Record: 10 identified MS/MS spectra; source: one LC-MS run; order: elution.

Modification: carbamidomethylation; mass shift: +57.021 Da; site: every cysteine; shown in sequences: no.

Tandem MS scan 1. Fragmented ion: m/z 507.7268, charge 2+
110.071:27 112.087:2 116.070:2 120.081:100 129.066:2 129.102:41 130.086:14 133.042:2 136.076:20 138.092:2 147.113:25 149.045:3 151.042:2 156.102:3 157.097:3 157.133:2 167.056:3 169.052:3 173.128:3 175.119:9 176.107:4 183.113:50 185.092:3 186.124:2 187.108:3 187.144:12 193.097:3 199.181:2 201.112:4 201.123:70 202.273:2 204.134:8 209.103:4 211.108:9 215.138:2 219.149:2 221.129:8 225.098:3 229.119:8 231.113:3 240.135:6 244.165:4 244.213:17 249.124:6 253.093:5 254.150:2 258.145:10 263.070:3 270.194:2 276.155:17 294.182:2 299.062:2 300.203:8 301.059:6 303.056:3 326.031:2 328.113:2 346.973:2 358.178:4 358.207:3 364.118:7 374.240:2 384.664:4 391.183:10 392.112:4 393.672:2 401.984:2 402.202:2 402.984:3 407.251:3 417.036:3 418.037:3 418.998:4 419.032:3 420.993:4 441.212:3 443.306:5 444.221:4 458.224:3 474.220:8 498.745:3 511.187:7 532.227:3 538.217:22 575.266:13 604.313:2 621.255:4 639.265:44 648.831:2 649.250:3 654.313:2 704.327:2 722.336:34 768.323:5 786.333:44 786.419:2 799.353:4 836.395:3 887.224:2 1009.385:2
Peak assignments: 120.081 imm. F; 129.102 y1-H2O; 130.086 y1-NH3; 147.113 y1; 201.123 a2; 211.108 b2-H2O; 221.129 internal-FT-CO; 229.119 b2; 231.113 internal-FT-H2O; 249.124 internal-FT; 258.145 y2-H2O; 263.070 internal-M[+15.9949]D; 276.155 y2; 358.178 b3-H2O; 364.118 internal-TM[+15.9949]D; 384.664 y6-H2O^2; 391.183 y3; 392.112 internal-M[+15.9949]DE; 393.672 y6^2; 474.220 y4-CH4SO; 511.187 internal-FTM[+15.9949]D; 538.217 y4; 575.266 y5-CH4SO; 621.255 y5-H2O; 639.265 y5; 722.336 y6-CH4SO; 768.323 y6-H2O; 786.333 y6
Possible sequences:
- EVFTM[+15.9949]DEK [99%]
Explained intensity: 61%
Protein: valine--tRNA ligase (EHI_033680, C4M431)

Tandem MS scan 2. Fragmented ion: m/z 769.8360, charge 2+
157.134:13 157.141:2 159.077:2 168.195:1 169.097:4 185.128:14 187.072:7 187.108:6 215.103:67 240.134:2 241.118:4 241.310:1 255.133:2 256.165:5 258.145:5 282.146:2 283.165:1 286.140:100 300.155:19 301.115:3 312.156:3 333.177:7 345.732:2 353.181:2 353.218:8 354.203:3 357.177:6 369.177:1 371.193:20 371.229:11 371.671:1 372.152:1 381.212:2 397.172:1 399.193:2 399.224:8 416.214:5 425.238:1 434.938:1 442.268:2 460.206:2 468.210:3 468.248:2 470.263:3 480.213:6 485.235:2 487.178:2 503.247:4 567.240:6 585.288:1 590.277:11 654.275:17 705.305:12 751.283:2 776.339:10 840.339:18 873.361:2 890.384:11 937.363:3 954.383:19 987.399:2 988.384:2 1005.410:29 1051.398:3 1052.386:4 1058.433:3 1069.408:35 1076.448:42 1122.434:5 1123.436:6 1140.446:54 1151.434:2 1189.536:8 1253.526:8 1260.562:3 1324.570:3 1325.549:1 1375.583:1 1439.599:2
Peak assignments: 157.134 internal-AL-CO; 159.077 internal-DA-CO; 185.128 internal-AL; 187.072 internal-DA; 187.108 a2; 215.103 b2; 256.165 internal-ALA; 258.145 a3; 286.140 b3; 300.155 internal-DAL; 301.115 internal-ADN; 333.177 y3; 371.193 internal-DALA; 371.229 a4; 372.152 internal-ADNA; 381.212 b4-H2O; 399.224 b4; 416.214 y4-CH4SO; 442.268 a5; 470.263 b5; 480.213 y4; 503.247 y5-CH4SO; 567.240 y5; 585.288 b6; 590.277 y6-CH4SO; 654.275 y6; 705.305 y7-CH4SO; 776.339 y8-CH4SO; 840.339 y8; 890.384 y9-CH4SO; 937.363 y9-NH3; 954.383 y9; 1005.410 y10-CH4SO; 1051.398 y10-H2O; 1052.386 y10-NH3; 1069.408 y10; 1076.448 y11-CH4SO; 1122.434 y11-H2O; 1123.436 y11-H2O iso1; 1140.446 y11; 1189.536 y12-CH4SO; 1253.526 y12; 1260.562 y13-CH4SO; 1324.570 y13; 1439.599 y14
Possible sequences:
- VDALADNADSSM[+15.9949]GEK [99%]
Explained intensity: 89%
Protein: SnoRNA binding protein, putative (EHI_183900, C4MAW3)

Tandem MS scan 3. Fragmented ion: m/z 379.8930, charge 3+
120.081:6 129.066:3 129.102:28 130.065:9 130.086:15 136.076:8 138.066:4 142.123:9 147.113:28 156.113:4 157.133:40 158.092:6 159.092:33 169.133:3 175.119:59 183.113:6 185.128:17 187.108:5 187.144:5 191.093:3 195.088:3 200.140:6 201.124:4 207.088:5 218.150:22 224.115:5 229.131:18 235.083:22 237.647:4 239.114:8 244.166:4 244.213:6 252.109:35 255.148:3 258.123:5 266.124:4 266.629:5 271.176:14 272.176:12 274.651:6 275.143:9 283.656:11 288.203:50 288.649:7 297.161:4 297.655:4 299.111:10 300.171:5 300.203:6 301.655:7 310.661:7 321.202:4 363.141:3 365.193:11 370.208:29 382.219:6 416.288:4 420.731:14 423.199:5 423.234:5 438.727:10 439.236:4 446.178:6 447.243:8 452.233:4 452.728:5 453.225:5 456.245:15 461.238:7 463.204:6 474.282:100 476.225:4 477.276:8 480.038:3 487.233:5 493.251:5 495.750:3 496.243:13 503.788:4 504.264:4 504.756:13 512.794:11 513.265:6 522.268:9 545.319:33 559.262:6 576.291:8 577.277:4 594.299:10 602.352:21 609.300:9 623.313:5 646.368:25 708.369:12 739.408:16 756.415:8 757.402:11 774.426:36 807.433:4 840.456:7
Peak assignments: 129.102 y1-H2O; 130.086 y1-NH3; 147.113 y1; 157.133 a2; 185.128 b2; 200.140 y2-H2O; 201.124 y2-NH3; 218.150 y2; 370.208 y7^2; 416.288 y4; 420.731 y8^2; 423.199 internal-HADV; 423.234 internal-ALTH; 477.276 y9^2; 503.788 y10-H2O^2; 512.794 y10^2; 602.352 y6; 739.408 y7; 840.456 y8
Possible sequences:
- LALTHADVVAK [99%]
Explained intensity: 25%
Protein: Coatomer subunit gamma (EHI_040700, A0A8U0WPW7)
Likely interfering peptide: LNHQTAWLR (3+), giving 175.119 y1; 288.203 y2; 365.193 b3; 474.282 y3; 493.251 b4; 545.319 y4; 594.299 b5; 646.368 y5; 774.426 y6

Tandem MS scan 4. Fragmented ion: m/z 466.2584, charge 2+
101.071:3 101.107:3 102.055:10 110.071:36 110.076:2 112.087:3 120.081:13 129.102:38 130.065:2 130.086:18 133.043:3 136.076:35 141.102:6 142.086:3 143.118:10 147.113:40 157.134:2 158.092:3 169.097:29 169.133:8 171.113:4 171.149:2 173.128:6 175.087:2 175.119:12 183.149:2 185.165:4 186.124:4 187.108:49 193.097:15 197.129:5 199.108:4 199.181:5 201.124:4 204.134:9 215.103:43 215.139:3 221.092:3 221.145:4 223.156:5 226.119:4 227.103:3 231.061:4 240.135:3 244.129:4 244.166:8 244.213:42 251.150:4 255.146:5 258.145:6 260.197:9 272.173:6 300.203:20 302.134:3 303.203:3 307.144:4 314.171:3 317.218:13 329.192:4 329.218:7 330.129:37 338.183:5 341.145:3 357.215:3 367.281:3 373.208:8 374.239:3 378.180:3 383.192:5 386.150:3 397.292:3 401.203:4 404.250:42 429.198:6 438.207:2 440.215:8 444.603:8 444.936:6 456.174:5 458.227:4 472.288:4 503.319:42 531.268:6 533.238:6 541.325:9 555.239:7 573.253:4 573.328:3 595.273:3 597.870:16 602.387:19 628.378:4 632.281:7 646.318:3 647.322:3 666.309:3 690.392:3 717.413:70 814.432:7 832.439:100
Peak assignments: 101.107 imm. K; 129.102 y1-H2O; 130.086 y1-NH3; 143.118 internal-GI-CO; 147.113 y1; 171.113 internal-GI; 187.108 a2; 215.103 b2; 226.119 internal-VSG-H2O; 231.061 internal-DD; 240.135 internal-SGI-H2O; 244.129 internal-VSG; 258.145 internal-SGI; 260.197 y2; 302.134 a3; 314.171 internal-DVV; 317.218 y3; 330.129 b3; 357.215 internal-VSGI; 401.203 a4; 404.250 y4; 429.198 b4; 503.319 y5; 602.387 y6; 717.413 y7; 814.432 y8-H2O; 832.439 y8
Possible sequences:
- VDDVVSGIK [99%]
Explained intensity: 54%
Protein: T-complex protein 1 subunit gamma (EHI_158250, C4M2E4)

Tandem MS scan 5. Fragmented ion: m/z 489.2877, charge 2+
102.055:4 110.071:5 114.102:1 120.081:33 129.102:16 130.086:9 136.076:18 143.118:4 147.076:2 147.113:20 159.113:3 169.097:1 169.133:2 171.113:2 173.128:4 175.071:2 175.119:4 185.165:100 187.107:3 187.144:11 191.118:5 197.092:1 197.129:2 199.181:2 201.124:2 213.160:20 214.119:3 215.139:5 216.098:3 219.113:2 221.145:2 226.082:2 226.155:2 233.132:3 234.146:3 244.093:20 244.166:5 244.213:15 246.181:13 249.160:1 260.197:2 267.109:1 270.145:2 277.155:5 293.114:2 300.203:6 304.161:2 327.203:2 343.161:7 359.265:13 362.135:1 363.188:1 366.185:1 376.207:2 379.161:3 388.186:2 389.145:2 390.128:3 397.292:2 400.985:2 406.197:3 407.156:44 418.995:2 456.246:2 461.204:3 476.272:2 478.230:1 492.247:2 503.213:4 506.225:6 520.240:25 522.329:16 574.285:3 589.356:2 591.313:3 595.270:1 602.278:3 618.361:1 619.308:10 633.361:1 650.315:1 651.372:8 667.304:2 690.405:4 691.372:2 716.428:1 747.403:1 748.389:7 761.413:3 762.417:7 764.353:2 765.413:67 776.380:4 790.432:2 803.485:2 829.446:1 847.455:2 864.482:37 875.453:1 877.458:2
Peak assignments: 102.055 imm. E; 129.102 y1-H2O; 130.086 y1-NH3; 136.076 imm. Y; 147.113 y1; 185.165 a2; 213.160 b2; 214.119 internal-VN; 216.098 internal-NE-CO; 226.082 internal-NE-H2O; 244.093 internal-NE; 246.181 y2; 249.160 internal-YL-CO; 277.155 internal-YL; 293.114 internal-EY; 327.203 b3; 343.161 internal-VNE; 359.265 y3; 388.186 internal-EYL-H2O; 389.145 internal-NEY-H2O; 406.197 internal-EYL; 407.156 internal-NEY; 456.246 b4; 506.225 internal-VNEY; 520.240 internal-NEYL; 522.329 y4; 591.313 a5; 602.278 b5-NH3; 619.308 b5; 633.361 y5-H2O; 651.372 y5; 747.403 y6-H2O; 748.389 y6-NH3; 765.413 y6; 847.455 y7-NH3; 864.482 y7
Possible sequences:
- IVNEYLVK [99%]
Explained intensity: 71%
Protein: F-BAR domain-containing protein (EHI_065490, B1N368)

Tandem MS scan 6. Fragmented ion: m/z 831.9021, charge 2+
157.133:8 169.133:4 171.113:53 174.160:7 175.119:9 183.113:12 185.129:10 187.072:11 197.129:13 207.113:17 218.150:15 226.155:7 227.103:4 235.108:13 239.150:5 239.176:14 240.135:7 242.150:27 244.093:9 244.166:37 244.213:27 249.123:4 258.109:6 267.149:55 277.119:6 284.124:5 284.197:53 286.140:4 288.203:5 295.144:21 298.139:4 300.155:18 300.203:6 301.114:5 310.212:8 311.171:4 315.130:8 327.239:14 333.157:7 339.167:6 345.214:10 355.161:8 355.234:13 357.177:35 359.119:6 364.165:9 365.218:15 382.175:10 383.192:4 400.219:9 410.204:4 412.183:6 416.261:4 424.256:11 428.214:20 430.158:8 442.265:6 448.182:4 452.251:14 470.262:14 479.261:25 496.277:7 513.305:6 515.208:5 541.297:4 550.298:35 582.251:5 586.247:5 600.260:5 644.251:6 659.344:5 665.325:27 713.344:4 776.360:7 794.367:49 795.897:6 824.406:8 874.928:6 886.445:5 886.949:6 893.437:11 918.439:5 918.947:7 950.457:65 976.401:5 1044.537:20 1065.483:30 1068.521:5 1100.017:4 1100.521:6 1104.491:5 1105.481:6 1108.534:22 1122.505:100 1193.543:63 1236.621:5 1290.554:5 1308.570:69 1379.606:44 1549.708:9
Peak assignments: 157.133 internal-LA-CO; 171.113 b2; 185.129 internal-LA; 187.072 internal-AD; 218.150 y2; 242.150 internal-GLA; 244.093 internal-DAG; 258.109 internal-ADA; 284.197 b3; 286.140 internal-GVE; 300.155 internal-LAD; 301.114 internal-DAN; 315.130 internal-ADAG; 327.239 a4; 333.157 internal-ANF; 355.234 b4; 357.177 internal-GLAD; 359.119 internal-DAGD; 365.218 y3; 430.158 internal-EDAN; 442.265 a5; 448.182 internal-DANF; 452.251 b5-H2O; 470.262 b5; 479.261 y4; 513.305 a6; 541.297 b6; 550.298 y5; 665.325 y6; 713.344 b8; 776.360 y7-H2O; 794.367 y7; 893.437 y8; 950.457 y9; 1065.483 y10; 1104.491 y11-H2O; 1105.481 y11-NH3; 1122.505 y11; 1193.543 y12; 1290.554 y13-H2O; 1308.570 y13; 1379.606 y14; 1549.708 y16
Possible sequences:
- IGLADAGDGVEDANFAK [99%]
Explained intensity: 63%
Protein: leucine--tRNA ligase (EHI_161970, C4M6P0)

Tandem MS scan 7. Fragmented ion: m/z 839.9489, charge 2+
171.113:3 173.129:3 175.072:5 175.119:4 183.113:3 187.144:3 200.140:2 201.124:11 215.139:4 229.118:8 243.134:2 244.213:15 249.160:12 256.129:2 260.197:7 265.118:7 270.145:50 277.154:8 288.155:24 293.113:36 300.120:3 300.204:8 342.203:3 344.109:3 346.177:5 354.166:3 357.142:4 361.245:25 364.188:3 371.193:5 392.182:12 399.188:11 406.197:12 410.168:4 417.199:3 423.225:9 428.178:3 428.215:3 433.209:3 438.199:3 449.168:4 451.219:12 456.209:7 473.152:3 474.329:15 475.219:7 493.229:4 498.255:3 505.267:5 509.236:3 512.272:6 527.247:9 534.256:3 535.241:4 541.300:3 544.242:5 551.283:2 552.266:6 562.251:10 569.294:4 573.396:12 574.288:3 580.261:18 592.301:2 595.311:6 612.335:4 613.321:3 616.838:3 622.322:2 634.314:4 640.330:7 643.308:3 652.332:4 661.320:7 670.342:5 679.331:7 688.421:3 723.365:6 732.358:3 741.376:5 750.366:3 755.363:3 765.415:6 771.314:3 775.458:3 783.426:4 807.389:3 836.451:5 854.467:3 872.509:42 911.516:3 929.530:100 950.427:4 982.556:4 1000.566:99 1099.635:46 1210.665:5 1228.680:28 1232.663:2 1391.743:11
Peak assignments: 171.113 internal-VA; 173.129 internal-SL-CO; 175.072 b2; 183.113 internal-SL-H2O; 187.144 internal-IT-CO; 201.124 internal-SL; 215.139 internal-IT; 229.118 internal-EV; 249.160 internal-LY-CO; 260.197 y2; 265.118 internal-YE-CO; 270.145 b3-H2O; 277.154 internal-LY; 288.155 b3; 293.113 internal-YE; 300.120 internal-PSD; 346.177 internal-SLY-H2O; 357.142 internal-GPSD; 361.245 y3; 364.188 internal-SLY; 392.182 internal-YEV; 399.188 internal-PSDV; 406.197 internal-LYE; 423.225 a4; 433.209 b4-H2O; 451.219 b4; 474.329 y4; 493.229 internal-SLYE; 505.267 internal-LYEV; 512.272 internal-PSDVI; 552.266 a5; 562.251 b5-H2O; 573.396 y5; 580.261 b5; 613.321 internal-PSDVIT; 661.320 b6-H2O; 679.331 b6; 688.421 y6; 732.358 b7-H2O; 750.366 b7; 775.458 y7; 807.389 b8; 872.509 y8; 911.516 y9-H2O; 929.530 y9; 982.556 y10-H2O; 1000.566 y10; 1099.635 y11; 1210.665 y12-H2O; 1228.680 y12; 1391.743 y13
Possible sequences:
- SSLYEVAGPSDVITLK [99%]
Explained intensity: 78%
Protein: Filopodin, putative (EHI_080740, C4M9P2)

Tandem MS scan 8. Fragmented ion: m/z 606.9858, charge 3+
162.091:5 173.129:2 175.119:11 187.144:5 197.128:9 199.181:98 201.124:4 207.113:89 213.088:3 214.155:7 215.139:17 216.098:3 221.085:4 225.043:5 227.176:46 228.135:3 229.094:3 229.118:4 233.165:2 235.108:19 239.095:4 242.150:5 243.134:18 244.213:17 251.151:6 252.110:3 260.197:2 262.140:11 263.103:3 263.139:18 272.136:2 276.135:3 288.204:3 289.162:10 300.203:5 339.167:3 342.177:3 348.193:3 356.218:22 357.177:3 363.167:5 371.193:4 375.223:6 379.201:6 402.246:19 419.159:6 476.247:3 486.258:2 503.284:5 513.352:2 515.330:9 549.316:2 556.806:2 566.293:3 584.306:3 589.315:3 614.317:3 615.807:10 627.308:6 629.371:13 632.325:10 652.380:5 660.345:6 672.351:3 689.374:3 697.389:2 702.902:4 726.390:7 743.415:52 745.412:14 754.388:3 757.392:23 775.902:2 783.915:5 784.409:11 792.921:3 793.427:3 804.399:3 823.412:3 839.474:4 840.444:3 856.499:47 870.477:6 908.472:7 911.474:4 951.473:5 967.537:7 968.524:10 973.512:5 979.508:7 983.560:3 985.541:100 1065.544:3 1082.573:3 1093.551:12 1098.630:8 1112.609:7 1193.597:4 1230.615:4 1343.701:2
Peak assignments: 207.113 a2; 235.108 b2; 262.140 y2; 348.193 internal-AYL; 357.177 internal-QID; 363.167 b3; 371.193 internal-LEQ; 375.223 y3; 476.247 b4; 486.258 y4-NH3; 503.284 y4; 614.317 y5-H2O; 615.807 y10^2; 632.325 y5; 672.351 y11^2; 726.390 b6; 745.412 y6; 783.915 y13-H2O^2; 784.409 y13-NH3^2; 792.921 y13^2; 793.427 y13^2 iso1; 823.412 b7-NH3; 840.444 b7; 908.472 y7; 911.474 b8; 979.508 y8; 1093.551 y9; 1230.615 y10; 1343.701 y11
Possible sequences:
- SFQILHNAYLEQIDK [99%]
Explained intensity: 26%
Protein: UTP--glucose-1-phosphate uridylyltransferase (EHI_000440, C4LZ95)
Likely interfering peptide: LIEINNILNR (2+), giving 175.119 y1; 227.176 b2; 289.162 y2; 356.218 b3; 402.246 y3; 515.330 y4; 629.371 y5; 697.389 b6; 743.415 y6; 856.499 y7; 985.541 y8; 1098.630 y9

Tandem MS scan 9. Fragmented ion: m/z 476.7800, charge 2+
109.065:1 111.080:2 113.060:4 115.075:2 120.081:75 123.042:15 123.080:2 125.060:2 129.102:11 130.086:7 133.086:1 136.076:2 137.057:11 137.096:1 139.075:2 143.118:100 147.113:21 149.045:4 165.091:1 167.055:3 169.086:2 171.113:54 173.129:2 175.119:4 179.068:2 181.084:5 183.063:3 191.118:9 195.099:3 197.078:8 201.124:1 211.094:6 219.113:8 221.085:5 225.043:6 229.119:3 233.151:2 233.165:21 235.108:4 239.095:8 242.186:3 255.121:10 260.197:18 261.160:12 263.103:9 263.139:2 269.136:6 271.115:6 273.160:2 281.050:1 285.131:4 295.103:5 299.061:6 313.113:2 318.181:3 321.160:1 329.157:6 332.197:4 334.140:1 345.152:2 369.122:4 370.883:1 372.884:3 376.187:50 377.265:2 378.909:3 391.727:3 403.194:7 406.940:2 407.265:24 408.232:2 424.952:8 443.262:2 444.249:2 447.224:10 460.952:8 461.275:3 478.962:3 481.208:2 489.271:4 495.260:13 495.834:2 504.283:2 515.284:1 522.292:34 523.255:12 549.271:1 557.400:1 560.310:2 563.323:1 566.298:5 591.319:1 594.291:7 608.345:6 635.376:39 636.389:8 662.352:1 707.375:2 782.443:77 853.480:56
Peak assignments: 120.081 imm. F; 129.102 y1-H2O; 130.086 y1-NH3; 143.118 a2; 147.113 y1; 171.113 b2; 191.118 internal-AF-CO; 201.124 internal-LD-CO; 219.113 internal-AF; 229.119 internal-LD; 233.165 internal-FL-CO; 235.108 internal-DF-CO; 242.186 y2-H2O; 260.197 y2; 261.160 internal-FL; 263.103 internal-DF; 318.181 b3; 332.197 internal-AFL; 376.187 internal-FLD; 391.727 y6^2; 407.265 y3; 447.224 internal-AFLD; 489.271 internal-LDFL; 504.283 y4-H2O; 522.292 y4; 523.255 internal-FLDF; 635.376 y5; 782.443 y6; 853.480 y7
Possible sequences:
- VAFLDFLK [99%]
Explained intensity: 72%
Protein: Protein kinase, putative (EHI_158590, C4M7G3)

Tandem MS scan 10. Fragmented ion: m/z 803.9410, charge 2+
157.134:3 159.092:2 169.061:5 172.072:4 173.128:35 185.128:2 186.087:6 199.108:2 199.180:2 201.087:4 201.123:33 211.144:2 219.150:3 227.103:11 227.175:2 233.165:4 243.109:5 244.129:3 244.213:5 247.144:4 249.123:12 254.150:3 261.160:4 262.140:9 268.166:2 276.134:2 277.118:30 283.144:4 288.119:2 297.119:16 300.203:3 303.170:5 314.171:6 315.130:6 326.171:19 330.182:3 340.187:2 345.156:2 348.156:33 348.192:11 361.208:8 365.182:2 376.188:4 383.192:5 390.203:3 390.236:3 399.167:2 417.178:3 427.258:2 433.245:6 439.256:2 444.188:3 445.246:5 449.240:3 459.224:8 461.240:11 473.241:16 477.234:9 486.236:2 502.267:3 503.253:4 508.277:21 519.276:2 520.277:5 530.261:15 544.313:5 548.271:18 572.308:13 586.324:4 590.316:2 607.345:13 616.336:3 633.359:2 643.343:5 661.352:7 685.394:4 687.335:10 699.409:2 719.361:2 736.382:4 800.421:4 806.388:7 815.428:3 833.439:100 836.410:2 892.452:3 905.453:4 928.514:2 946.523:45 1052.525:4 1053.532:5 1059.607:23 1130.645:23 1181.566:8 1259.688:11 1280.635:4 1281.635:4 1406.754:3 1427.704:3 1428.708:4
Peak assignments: 157.134 internal-AI-CO; 173.128 a2; 185.128 internal-AI; 199.108 internal-PE-CO; 199.180 internal-II-CO; 201.087 internal-EA; 201.123 b2; 211.144 internal-IP; 219.150 internal-VF-CO; 227.103 internal-PE; 227.175 internal-II; 233.165 internal-LF-CO; 244.129 y2-H2O; 247.144 internal-VF; 249.123 internal-FE-CO; 261.160 internal-LF; 262.140 y2; 277.118 internal-FE; 314.171 internal-EAI; 326.171 internal-PEV; 330.182 b3-H2O; 340.187 internal-IPE; 348.156 internal-FEA; 348.192 b3; 361.208 y3; 376.188 internal-EVF; 390.203 internal-LFE; 427.258 internal-EAII; 439.256 internal-IPEV; 449.240 a4; 459.224 b4-H2O; 461.240 internal-LFEA; 473.241 internal-PEVF; 477.234 b4; 508.277 y4; 520.277 a5; 530.261 b5-H2O; 548.271 b5; 572.308 internal-PEVFV; 590.316 y5-NH3; 607.345 y5; 633.359 a6; 643.343 b6-H2O; 661.352 b6; 687.335 internal-PEVFVD; 719.361 y6-NH3; 736.382 y6; 815.428 y7-H2O; 833.439 y7; 928.514 y8-H2O; 946.523 y8; 1059.607 y9; 1130.645 y10; 1259.688 y11; 1406.754 y12
Possible sequences:
- SLFEAIIPEVFVDK [99%]
Explained intensity: 78%
Protein: Ras-GAP domain-containing protein (EHI_067870, C4LTY3)
Likely interfering peptide: EGQFYLGNAFVEFVSEAEKDK (3+), giving 315.130 b3; 390.236 y3; 519.276 y4; 806.388 y7; 905.453 y8; 1052.525 y9; 1181.566 y10; 1280.635 y11; 1427.704 y12

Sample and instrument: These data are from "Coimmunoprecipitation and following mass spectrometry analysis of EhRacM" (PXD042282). Taxon: Entamoeba histolytica HM-1:IMSS. The study asks which proteins bind the Rho small GTPase EhRacM, a negative regulator of macropinocytosis in Entamoeba histolytica. HA-tagged EhRacM and an empty HA vector (mock) were expressed in trophozoites, crosslinked, and immunoprecipitated with anti-HA. Three independent co-IP pairs were analysed by shotgun proteomics. Sample conditions: strain: HM-1:IMSS; material: trophozoites; genotype: HA-EhRacM overexpression; treatment: DSP crosslinking; medium: BIS medium; extract: anti-HA co-immunoprecipitation eluate. The protein sample was treated with trypsin for digestion. Acquisition was done on Orbitrap Fusion Lumos.